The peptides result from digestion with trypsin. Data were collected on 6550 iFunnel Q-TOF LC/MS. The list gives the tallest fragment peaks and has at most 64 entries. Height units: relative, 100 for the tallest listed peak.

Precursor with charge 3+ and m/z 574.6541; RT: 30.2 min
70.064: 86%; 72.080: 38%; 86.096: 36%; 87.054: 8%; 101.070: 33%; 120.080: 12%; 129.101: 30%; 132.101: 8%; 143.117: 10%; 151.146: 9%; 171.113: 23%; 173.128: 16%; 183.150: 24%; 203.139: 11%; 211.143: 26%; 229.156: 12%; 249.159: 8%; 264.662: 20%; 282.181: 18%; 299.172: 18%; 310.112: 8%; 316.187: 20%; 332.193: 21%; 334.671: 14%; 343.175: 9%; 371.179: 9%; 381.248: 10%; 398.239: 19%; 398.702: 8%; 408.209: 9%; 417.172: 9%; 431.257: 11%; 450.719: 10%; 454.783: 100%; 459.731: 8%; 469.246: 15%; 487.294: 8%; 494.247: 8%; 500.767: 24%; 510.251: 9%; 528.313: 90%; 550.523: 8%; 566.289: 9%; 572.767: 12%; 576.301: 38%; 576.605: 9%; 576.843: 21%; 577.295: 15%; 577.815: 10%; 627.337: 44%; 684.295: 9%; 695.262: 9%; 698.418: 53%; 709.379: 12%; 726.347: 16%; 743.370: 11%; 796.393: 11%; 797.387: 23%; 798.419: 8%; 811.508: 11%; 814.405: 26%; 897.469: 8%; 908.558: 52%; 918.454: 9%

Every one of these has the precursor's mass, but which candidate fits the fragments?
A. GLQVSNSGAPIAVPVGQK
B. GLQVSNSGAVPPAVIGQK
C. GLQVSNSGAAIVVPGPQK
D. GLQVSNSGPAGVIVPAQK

(A)

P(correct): 99%
Fragment assignments:
mz,ion
454.78,y9++
528.31,y5
70.06,imm. P
698.42,y7
908.56,y9
72.08,imm. V
86.10,imm. L/I
101.07,imm. Q
129.10,y1-H2O
211.14,PI internal
814.41,b9
183.15,PI-CO internal
171.11,b2
797.39,b9-NH3
332.19,y3
264.66,y5++
398.24,b4
299.17,b3
282.18,API internal
726.35,b8-NH3
796.39,b9-H2O
431.26,y4
743.37,b8
811.51,y8
143.12,a2
381.25,PIAV internal
87.05,imm. N